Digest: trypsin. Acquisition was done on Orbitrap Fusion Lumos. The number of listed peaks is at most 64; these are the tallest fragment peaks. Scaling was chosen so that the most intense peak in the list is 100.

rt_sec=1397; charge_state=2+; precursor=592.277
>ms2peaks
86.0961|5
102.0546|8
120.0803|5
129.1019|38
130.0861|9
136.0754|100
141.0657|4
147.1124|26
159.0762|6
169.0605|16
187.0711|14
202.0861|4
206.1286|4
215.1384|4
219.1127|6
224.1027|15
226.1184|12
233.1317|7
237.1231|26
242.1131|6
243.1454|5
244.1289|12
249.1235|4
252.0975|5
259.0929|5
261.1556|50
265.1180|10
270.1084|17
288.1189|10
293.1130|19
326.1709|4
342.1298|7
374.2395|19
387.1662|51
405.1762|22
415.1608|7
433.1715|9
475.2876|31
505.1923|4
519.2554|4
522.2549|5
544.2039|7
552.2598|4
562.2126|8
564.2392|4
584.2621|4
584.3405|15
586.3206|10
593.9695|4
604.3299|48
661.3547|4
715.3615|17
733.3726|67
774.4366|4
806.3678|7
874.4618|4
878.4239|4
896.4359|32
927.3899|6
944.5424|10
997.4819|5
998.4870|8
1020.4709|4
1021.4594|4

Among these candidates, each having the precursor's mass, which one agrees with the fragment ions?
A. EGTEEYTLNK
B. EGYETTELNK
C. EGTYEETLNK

Candidate C, EGTYEETLNK.

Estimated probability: 99%
Identified fragments:
ion	m/z
y_1	147.1124
y_2	261.1556
y_3	374.2395
y_4	475.2876
y_5	604.3299
y_6	733.3726
y_7	896.4359
y_8	997.4819
b_2	187.0711
b_3	288.1189
y_1-H2O	129.1019
y_1-NH3	130.0861
y_2-H2O	243.1454
y_2-NH3	244.1289
y_5-H2O	586.3206
y_6-H2O	715.3615
y_7-H2O	878.4239
b_2-H2O	169.0605
b_3-H2O	270.1084
b_4-H2O	433.1715
b_5-H2O	562.2126
a_1	102.0546
a_2	159.0762
internal-TL	215.1384
internal-TY-CO	237.1231
internal-EE	259.0929
internal-TY	265.1180
internal-YE	293.1130
imm(L/I)	86.0961
imm(Y)	136.0754